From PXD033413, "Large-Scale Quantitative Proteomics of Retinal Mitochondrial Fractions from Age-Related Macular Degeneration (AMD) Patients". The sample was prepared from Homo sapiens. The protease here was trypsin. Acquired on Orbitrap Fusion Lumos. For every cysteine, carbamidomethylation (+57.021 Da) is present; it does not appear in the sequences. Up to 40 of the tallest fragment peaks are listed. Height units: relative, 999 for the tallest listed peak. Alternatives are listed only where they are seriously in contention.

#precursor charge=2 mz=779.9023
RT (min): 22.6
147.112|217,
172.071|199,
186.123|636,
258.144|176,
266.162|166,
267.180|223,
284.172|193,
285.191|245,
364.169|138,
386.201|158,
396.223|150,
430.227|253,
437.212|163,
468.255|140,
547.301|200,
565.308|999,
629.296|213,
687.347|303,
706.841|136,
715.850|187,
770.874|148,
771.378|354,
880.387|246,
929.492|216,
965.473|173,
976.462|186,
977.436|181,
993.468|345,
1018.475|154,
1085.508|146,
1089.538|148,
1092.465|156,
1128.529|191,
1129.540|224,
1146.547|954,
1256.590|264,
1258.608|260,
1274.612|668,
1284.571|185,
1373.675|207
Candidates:
1) GKVQGCETLRPGEK | secure, 99%
Molecular formula: C64H111N21O22S | Calculated mass: 1557.7933 Da | Precursor mass error: -2.1 ppm | Intensity explained: 55% | Backbone bonds with an ion: 7 of 13 | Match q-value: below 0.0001 | Organism: Homo sapiens | Precursor neutral mass: 1557.790 Da | Order not fixed by the main ion series: G1-K2, E7-R10, P11-E13
Labelled peaks: 147.11 = y1, 186.12 = b2, 258.14 = y2-H2O, 267.18 = b3-H2O, 285.19 = b3, 396.22 = b4-NH3, 430.23 = y4, 629.30 = y11-NH3++, 687.35 = y12++, 706.84 = b13++, 771.38 = precursor-NH3++, 929.49 = y8, 1089.54 = y9, 1128.53 = y10-H2O, 1129.54 = y10-NH3, 1146.55 = y10, 1256.59 = y11-H2O, 1274.61 = y11, 1373.68 = y12
Probable co-eluting peptide: GNIETNHNLPPSHK (2+, m/z 779.39): 172.07 = b2, 284.17 = y2, 468.26 = y4, 565.31 = y5, 880.39 = b8, 993.47 = b9